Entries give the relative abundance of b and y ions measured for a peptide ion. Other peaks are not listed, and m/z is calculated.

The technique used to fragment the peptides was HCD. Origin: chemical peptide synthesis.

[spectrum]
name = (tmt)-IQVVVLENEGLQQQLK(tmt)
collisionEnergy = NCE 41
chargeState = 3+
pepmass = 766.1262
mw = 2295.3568
343.254 : 28.0 (b1)
376.276 : 89.0 (y1)
471.313 : 45.0 (b2)
489.360 : 57.0 (y2)
570.381 : 69.0 (b3)
617.418 : 32.0 (y3)
669.450 : 100.0 (b4)
745.477 : 22.0 (y4)
768.518 : 95.0 (b5)
873.536 : 12.0 (y5)
881.602 : 30.0 (b6)
1010.645 : 21.0 (b7)
1043.641 : 4.0 (y7)
1124.688 : 5.0 (b8)
1172.684 : 1.0 (y8)
1253.730 : 2.0 (b9)
1310.752 : 5.0 (b10)

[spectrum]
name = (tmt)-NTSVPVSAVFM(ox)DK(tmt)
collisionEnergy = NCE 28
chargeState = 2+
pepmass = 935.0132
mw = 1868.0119
344.213 : 16.7 (b1)
376.276 : 58.3 (y1)
445.261 : 16.7 (b2)
532.293 : 41.7 (b3)
631.361 : 100.0 (b4)
827.482 : 8.3 (b6)
1238.665 : 25.0 (y9)

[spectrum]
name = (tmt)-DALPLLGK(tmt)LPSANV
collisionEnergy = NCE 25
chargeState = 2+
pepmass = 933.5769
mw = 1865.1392
345.197 : 16.0 (b1)
416.234 : 15.0 (b2)
487.251 : 25.0 (y5)
529.318 : 100.0 (b3)
600.335 : 9.0 (y6)
633.913 : 13.0 (b8++)
669.421 : 12.0 (y11++)
690.455 : 65.0 (b9++)
739.455 : 12.0 (b5)
782.497 : 10.0 (b11++)
818.016 : 31.0 (b12++)
852.539 : 23.0 (b6)
875.037 : 30.0 (b13++)
957.593 : 5.0 (y7)
1014.615 : 22.0 (y8)
1127.699 : 7.0 (y9)
1266.819 : 7.0 (b8)
1337.835 : 66.0 (y11)
1379.903 : 15.0 (b9)